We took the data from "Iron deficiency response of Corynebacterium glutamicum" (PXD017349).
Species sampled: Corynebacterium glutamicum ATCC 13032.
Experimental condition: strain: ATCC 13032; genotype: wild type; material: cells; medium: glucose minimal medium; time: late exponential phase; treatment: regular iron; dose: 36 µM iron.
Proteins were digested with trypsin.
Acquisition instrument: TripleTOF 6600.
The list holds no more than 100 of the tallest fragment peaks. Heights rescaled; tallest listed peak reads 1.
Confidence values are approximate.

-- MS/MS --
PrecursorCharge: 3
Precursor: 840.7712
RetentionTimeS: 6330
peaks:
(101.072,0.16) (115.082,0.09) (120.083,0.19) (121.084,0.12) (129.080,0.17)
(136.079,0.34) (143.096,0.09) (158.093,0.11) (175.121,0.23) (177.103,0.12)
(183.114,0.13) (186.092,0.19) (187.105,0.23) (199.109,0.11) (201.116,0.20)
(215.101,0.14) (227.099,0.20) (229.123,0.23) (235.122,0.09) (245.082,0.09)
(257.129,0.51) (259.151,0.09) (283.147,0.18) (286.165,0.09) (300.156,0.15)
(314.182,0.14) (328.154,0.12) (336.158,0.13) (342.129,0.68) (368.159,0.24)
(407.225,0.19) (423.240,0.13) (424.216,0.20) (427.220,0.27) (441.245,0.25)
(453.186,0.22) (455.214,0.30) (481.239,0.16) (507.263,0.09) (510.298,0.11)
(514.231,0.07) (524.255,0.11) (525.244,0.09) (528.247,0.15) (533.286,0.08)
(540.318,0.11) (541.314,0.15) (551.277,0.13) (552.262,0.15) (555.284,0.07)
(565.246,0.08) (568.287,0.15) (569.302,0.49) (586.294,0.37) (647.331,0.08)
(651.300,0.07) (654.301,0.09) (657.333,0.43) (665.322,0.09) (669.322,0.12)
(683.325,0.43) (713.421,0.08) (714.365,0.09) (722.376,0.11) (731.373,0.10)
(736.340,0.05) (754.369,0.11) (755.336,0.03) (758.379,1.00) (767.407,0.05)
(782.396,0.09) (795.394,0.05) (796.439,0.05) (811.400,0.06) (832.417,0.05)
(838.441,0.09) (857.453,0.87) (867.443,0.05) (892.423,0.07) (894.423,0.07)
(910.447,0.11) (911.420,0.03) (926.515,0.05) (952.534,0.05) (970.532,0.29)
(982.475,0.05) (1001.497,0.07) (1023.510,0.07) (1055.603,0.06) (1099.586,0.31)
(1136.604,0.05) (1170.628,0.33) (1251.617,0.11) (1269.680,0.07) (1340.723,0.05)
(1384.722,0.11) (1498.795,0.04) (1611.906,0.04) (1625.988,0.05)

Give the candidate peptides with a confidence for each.
AGQLAQPEDLIDVAELVTAYFTR 99%

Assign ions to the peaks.
101.072 [a2+]; 120.083 [immonium F]; 136.079 [immonium Y]; 158.093 [y1-NH3+]; 175.121 [y1+]; 215.101 [int. DV]; 257.129 [b3+]; 300.156 [int. VAE]; 342.129 [int. PED]; 423.240 [y3+]; 424.216 [b5-NH3+]; 441.245 [b5+]; 455.214 [int. PEDL]; 568.287 [y4-H2O+]; 569.302 [b6+]; 586.294 [y4+]; 657.333 [y5+]; 683.325 [int. PEDLID]; 758.379 [y6+]; 767.407 [a8+]; 795.394 [b8+]; 857.453 [y7+]; 892.423 [b9-H2O+]; 952.534 [y8-H2O+]; 970.532 [y8+]; 1023.510 [b10+]; 1099.586 [y9+]; 1136.604 [b11+]; 1170.628 [y10+]; 1251.617 [b12+]; 1269.680 [y11+]; 1384.722 [y12+]

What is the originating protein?
Phosphoglucomutase (Cgl2541, Q8NMN0), residues 6 to 28.

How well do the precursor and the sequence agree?
A theoretical m/z of 840.7709 puts the error at +0.4 ppm.